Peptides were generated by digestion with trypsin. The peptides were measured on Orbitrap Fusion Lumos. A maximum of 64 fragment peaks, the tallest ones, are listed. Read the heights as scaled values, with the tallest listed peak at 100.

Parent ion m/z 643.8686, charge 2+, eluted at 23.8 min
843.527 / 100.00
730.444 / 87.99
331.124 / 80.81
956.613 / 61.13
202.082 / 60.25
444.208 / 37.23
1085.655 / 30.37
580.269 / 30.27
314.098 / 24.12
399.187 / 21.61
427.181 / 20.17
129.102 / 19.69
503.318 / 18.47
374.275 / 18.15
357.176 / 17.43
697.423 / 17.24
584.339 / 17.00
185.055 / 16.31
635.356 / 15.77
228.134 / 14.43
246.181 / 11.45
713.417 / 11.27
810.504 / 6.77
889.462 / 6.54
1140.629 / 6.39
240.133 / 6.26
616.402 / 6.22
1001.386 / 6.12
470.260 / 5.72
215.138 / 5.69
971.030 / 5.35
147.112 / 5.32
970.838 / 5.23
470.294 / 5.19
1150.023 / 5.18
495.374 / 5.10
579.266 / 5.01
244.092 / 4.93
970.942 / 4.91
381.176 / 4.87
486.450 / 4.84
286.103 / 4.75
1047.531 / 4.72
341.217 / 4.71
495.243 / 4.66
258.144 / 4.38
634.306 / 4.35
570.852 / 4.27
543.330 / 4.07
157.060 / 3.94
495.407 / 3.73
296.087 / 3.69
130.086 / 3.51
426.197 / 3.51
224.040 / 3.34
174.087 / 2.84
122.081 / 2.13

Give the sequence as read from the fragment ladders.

Charge 2+ and m/z 643.8686 put the neutral mass of the precursor at 1285.723 Da.

y ladder, read from the C-terminal end, beginning with water plus a proton (19.018):
y1 147.112: +128.094 = K
y2 246.181: +99.069 = V
y3 374.275: +128.094 = K
y4 503.318: +129.043 = E
y5 616.402: +113.084 = L/I
y6 730.444: +114.042 = N
y7 843.527: +113.083 = L/I
y8 956.613: +113.086 = L/I
y9 1085.655: +129.042 = E
From: last y ion; to: whole peptide (MH+); difference: 201.07 = tentatively N + S, order unknown

b ions: N-terminus first, starting mass one proton (1.007):
b2 202.082: +201.075 = tentatively N + S, order unknown
b3 331.124: +129.042 = E
b4 444.208: +113.084 = L/I
b? 1140.629: +696.421 = a stretch of undetermined residues
Last b ion to whole peptide (MH+, less water): 128.09 = K

Putting the steps together: <201.075>ELLNLEKVK. This is not a full sequence. L = Leu or Ile.

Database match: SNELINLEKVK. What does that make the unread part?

201.075 = SN (calculated 201.075)
The peptide's calculated mass is 1285.724 Da.

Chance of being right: 99%
Fragment annotation: 129.102: y1-H2O, 130.086: y1-NH3, 147.112: y1, 174.087: a2, 185.055: b2-NH3, 202.082: b2, 228.134: internal-IN, 240.133: internal-EK-H2O, 244.092: internal-NE, 246.181: y2, 258.144: internal-EK, 314.098: b3-NH3, 331.124: b3, 341.217: internal-LIN, 357.176: internal-NEL, 374.275: y3, 426.197: b4-H2O, 427.181: b4-NH3, 444.208: b4, 470.260: internal-NELI, 470.294: y8-NH3²⁺, 503.318: y4, 543.330: y9²⁺, 616.402: y5, 635.356: precursor-NH3²⁺, 713.417: y6-NH3, 730.444: y6, 843.527: y7, 956.613: y8, 1085.655: y9, 1140.629: b10